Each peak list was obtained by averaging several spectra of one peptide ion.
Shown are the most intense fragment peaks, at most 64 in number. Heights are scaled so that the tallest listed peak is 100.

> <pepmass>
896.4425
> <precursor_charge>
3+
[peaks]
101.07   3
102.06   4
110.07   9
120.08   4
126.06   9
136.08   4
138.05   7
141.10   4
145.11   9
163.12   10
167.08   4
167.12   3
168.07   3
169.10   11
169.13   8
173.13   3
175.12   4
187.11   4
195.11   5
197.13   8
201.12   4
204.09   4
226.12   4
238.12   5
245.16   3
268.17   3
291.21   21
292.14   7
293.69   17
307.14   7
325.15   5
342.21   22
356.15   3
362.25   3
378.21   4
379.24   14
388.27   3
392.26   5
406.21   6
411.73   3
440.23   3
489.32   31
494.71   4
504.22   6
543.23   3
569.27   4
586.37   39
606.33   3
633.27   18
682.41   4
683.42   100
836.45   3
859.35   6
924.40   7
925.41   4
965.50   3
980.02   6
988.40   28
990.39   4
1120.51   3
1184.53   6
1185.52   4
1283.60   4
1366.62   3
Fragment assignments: [(291.21, "y1"), (392.26, "y2"), (489.32, "y3"), (245.16, "y3++"), (586.37, "y4"), (293.69, "y4++"), (683.42, "y5"), (342.21, "y5++"), (292.14, "b1"), (504.22, "b3"), (633.27, "b4"), (988.40, "b7"), (1184.53, "b9"), (1283.60, "b10"), (440.23, "b3-CH4SO"), (569.27, "b4-CH4SO"), (924.40, "b7-CH4SO"), (141.10, "int. PA-CO"), (167.12, "int. PP-CO"), (169.10, "int. PA"), (169.13, "int. PV-CO"), (173.13, "int. VT-CO"), (187.11, "int. VS"), (195.11, "int. PP"), (197.13, "int. PV"), (201.12, "int. VT"), (268.17, "int. PAV"), (356.15, "int. EPE"), (102.06, "E immonium"), (145.11, "intact tag"), (925.41, "b7-CH4SO iso1"), (1185.52, "b9 iso1")]
Hits:
#1 (itraq4)-M(ox)PDEPEEPVVTVSS(ph)PAVPPPTK(itraq4) (65%)
#2 (itraq4)-M(ox)PDEPEEPVVTVS(ph)SPAVPPPTK(itraq4) (20%)
#3 (itraq4)-M(ox)PDEPEEPVVT(ph)VSSPAVPPPTK(itraq4) (10%)
The peaks do not settle the modification site.
Protein: Bromodomain-containing protein 4 (Brd4, Q9ESU6)
Species: Mus musculus

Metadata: Taxonomy: Mus musculus. The peptide ions were fragmented by HCD.